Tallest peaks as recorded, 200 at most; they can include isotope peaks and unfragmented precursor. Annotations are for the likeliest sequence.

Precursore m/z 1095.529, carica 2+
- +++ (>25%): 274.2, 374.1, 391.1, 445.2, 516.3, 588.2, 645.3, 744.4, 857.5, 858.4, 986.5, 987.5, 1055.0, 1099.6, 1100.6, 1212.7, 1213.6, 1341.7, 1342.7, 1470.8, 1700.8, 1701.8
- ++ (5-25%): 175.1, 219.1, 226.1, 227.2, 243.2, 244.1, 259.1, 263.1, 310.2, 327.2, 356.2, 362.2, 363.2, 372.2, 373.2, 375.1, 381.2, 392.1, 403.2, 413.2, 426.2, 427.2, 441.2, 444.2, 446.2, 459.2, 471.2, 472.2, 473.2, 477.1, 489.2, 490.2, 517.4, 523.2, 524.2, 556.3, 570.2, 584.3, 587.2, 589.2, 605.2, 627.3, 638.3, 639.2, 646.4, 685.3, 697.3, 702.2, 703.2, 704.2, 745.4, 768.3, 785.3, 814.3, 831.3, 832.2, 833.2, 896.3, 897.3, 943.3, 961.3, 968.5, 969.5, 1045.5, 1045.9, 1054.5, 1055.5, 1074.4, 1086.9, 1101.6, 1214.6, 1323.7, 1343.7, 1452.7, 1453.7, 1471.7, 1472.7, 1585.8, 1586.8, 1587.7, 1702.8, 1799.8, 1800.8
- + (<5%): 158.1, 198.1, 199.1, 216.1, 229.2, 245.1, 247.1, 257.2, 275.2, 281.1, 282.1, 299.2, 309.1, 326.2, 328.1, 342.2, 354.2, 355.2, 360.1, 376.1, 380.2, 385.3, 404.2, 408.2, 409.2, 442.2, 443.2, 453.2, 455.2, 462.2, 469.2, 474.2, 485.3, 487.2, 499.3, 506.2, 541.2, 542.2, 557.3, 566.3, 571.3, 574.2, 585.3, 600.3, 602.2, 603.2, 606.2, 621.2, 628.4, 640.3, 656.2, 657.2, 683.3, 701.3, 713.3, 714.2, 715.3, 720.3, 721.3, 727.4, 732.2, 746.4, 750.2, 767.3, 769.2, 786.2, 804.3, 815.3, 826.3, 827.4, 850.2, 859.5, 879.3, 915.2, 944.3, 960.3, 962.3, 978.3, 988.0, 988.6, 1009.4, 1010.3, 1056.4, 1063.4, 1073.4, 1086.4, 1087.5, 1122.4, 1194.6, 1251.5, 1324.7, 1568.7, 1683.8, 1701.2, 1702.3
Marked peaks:
158.1 y1-NH3
175.1 y1
216.1 a2
226.1 b2-H2O
244.1 b2
257.2 y2-NH3
274.2 y2
373.2 b3-H2O
374.1 b3-NH3
375.1 b3-NH3 M+1
391.1 b3
392.1 b3 M+1
403.2 y3
404.2 y3 M+1
462.2 a4
473.2 b4-NH3
474.2 b4-NH3 M+1
499.3 y4-NH3
516.3 y4
517.4 y4 M+1
587.2 b5-H2O
588.2 b5-NH3
589.2 b5-NH3 M+1
605.2 b5
627.3 y5-H2O
645.3 y5
646.4 y5 M+1
702.2 b6-H2O
703.2 b6-NH3
704.2 b6-NH3 M+1
720.3 b6
744.4 y6
745.4 y6 M+1
831.3 b7-H2O
832.2 b7-NH3
833.2 b7-NH3 M+1
857.5 y7
858.4 y7 M+1
960.3 b8-H2O
961.3 b8-NH3
962.3 b8-NH3 M+1
968.5 y8-H2O
978.3 b8
986.5 y8
987.5 y8 M+1
1073.4 b9-H2O
1074.4 b9-NH3
1099.6 y9
1100.6 y9 M+1
1212.7 y10
1213.6 y10 M+1
1323.7 y11-H2O
1341.7 y11
1342.7 y11 M+1
1452.7 y12-H2O
1470.8 y12
1471.7 y12 M+1
1568.7 y13-NH3
1585.8 y13
1586.8 y13 M+1
1683.8 y14-NH3
1700.8 y14
1799.8 y15
1800.8 y15 M+1
First choice: QDM[Oxidation]VDDEELLELVELEVR
Confidence: 0.99
Also possible: n/a
Modified residues: oxidation on M3
Monoisotopic mass: 2189.0409 Da
Share of listed intensity explained: 64%
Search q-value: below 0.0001
Source protein: Elongation factor Tu (tuf, Q118Z2)
Organism: Trichodesmium erythraeum
Observed mass: 2189.043 Da

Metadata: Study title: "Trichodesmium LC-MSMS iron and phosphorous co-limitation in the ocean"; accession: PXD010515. Organism: Trichodesmium erythraeum IMS101. For digestion, trypsin was used. Instrument for these spectra: Orbitrap Fusion. Expect fragment mass errors of up to 0.5 m/z.